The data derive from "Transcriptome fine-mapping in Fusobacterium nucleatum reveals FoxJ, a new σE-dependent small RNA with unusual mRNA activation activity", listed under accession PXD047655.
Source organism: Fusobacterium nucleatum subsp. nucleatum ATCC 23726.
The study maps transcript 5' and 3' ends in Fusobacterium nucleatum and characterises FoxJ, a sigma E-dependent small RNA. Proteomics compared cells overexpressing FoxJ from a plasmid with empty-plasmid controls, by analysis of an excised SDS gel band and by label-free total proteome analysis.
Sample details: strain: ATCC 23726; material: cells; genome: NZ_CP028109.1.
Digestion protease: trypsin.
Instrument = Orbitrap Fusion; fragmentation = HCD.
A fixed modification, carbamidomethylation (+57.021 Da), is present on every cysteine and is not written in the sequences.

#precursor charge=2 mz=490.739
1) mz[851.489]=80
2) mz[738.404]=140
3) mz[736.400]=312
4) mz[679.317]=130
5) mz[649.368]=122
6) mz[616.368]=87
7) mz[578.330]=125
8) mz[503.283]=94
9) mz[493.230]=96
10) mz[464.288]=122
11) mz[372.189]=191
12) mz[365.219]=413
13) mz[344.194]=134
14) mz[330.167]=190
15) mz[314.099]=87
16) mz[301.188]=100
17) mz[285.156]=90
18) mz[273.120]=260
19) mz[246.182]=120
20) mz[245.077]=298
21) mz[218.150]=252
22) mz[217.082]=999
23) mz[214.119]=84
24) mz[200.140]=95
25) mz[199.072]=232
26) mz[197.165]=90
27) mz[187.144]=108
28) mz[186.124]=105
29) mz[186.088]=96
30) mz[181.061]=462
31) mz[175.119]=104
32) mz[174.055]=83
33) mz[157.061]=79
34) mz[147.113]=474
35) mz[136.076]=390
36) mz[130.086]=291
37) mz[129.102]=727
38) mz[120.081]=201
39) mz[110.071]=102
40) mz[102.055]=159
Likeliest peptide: DESANVFAK (secure)
Theoretical neutral mass: 979.4611 Da; Explained intensity: 66%; Cleavages seen: 7 of 8; Protein: UDP-N-acetylmuramate--L-alanine ligase (murC, D5RBB1); Position in protein: 241-249; Neutral mass: 979.463 Da; Order not fixed by the main ion series: D1-E2
Annotation:
| m/z | ion |
|---|---|
| 217.082 | a2 |
| 129.102 | y1-H2O |
| 147.113 | y1 |
| 365.219 | y3 |
| 736.400 | y7 |
| 245.077 | b2 |
| 130.086 | y1-NH3 |
| 273.120 | int SAN |
| 218.150 | y2 |
| 120.081 | imm(F) |
| 372.189 | int SANV |
| 102.055 | imm(E) |
| 578.330 | y5 |
| 649.368 | y6 |
| 464.288 | y4 |
| 186.124 | int NV-CO |
| 186.088 | int AN |
| 200.140 | y2-H2O |
| 285.156 | int ANV |
| 314.099 | b3-H2O |
| 214.119 | int NV |